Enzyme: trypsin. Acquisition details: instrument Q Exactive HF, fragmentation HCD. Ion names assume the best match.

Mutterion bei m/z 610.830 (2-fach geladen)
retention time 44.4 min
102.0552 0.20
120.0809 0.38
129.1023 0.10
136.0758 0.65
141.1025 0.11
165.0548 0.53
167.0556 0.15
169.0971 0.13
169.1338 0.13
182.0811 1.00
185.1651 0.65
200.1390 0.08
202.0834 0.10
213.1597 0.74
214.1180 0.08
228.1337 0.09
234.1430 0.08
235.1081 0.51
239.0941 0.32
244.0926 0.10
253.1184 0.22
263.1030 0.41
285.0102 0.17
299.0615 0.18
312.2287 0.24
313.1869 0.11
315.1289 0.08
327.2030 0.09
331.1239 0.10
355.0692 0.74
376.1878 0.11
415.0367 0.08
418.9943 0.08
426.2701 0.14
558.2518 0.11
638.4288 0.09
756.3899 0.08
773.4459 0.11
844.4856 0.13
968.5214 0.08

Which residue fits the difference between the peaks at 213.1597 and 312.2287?
The gap amounts to 99.0690; the matching residue is valine (V) at residue mass 99.0684.

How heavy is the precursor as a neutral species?
1219.645 Da. Working: subtract the proton mass 1.00728 from the m/z, then multiply by 2.

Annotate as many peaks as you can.
- y1+ +Y, 182.0811
- y2+ +A, 253.1184
- b2+ +VI, 213.1597
- b3+ +V, 312.2287
- b6+ +VNL, 638.4288
- y2-H2O+, 235.1081
- a2+, 185.1651
- int VVN, 313.1869
- int NEA, 315.1289
- int VNL, 327.2030
- int SNE, 331.1239
- int IVVN, 426.2701
- immonium E, 102.0552
- immonium Y, 136.0758

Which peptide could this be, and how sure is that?
VIVVNLSNEAY [0.99]

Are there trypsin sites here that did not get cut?
None.

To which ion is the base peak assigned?
The annotation at m/z 182.0811 is y1+, which stands for the last residue (Y), charge 1+.

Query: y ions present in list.
y1 and y2.